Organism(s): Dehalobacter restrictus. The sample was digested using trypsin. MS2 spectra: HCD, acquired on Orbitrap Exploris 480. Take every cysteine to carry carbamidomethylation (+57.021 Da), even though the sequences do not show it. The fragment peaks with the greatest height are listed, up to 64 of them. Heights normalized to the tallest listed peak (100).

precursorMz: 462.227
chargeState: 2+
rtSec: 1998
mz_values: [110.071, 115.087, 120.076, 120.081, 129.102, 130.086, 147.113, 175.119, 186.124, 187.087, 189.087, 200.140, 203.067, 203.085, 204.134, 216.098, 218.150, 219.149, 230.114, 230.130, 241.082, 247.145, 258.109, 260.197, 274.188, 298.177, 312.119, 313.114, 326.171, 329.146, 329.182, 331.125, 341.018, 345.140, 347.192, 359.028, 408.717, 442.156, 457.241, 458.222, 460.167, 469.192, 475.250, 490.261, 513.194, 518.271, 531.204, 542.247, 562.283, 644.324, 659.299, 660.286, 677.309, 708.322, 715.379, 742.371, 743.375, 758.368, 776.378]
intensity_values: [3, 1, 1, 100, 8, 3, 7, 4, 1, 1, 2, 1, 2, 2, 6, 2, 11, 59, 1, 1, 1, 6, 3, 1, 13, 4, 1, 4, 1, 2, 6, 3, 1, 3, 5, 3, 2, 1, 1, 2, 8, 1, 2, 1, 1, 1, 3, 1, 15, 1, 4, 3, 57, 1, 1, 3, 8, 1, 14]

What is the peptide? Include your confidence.
1. FVDSQEAK, 99%

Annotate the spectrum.
120.081 immonium F; 129.102 y1-H2O; 130.086 y1-NH3; 147.113 y1; 200.140 y2-H2O; 203.067 int(DS); 216.098 int(SQ); 218.150 y2; 219.149 a2; 230.114 int(QE-CO); 247.145 b2; 258.109 int(QE); 313.114 int(DSQ-H2O); 329.146 int(QEA); 329.182 y3-H2O; 331.125 int(DSQ); 345.140 int(SQE); 347.192 y3; 457.241 y4-H2O; 458.222 y4-NH3; 460.167 int(DSQE); 475.250 y4; 562.283 y5; 659.299 y6-H2O; 660.286 y6-NH3; 677.309 y6; 758.368 y7-H2O; 776.378 y7

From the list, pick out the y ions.
y1, y2, y3, y4, y5, y6 and y7.

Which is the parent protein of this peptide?
Branched-chain-amino-acid aminotransferase (ilvE, A0A857DHK8), residues 9 to 16.